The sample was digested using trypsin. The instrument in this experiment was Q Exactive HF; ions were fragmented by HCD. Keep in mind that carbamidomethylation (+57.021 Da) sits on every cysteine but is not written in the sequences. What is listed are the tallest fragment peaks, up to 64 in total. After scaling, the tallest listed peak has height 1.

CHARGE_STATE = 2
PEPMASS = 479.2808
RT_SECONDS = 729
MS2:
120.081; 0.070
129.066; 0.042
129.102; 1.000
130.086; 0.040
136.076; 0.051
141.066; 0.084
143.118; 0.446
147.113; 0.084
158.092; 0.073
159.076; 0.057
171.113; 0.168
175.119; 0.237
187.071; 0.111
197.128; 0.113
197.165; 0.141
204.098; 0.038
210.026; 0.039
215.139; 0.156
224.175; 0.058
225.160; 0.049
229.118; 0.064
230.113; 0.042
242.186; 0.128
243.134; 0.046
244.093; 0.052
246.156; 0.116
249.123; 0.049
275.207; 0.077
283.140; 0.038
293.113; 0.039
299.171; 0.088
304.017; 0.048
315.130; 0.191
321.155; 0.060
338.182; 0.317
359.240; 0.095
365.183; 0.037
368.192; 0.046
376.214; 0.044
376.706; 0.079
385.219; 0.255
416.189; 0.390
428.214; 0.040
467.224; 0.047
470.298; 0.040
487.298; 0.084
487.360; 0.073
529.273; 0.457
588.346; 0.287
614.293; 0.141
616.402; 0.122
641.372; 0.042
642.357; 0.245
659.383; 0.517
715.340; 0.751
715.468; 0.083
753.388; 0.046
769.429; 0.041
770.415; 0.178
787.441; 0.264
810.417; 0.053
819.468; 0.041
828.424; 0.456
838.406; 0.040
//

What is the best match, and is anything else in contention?
GLQATQLAR
Reliability: fairly high
Other candidates: none in contention

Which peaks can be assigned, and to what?
a2+	143.118
y1-NH3+	158.092
b2+	171.113
y1+	175.119
y2+	246.156
b3+	299.171
y3+	359.240
y7-H2O++	385.219
y4+	487.298
y5+	588.346
y6-H2O+	641.372
y6-NH3+	642.357
y6+	659.383
y7-H2O+	769.429
y7-NH3+	770.415
y7+	787.441
Probable second peptide in the scan: KLTFEYR, 2+, precursor 478.76. Ions: b2+ 242.186, y2+ 338.182, y3+ 467.224, y4+ 614.293, y5+ 715.340, y6+ 828.424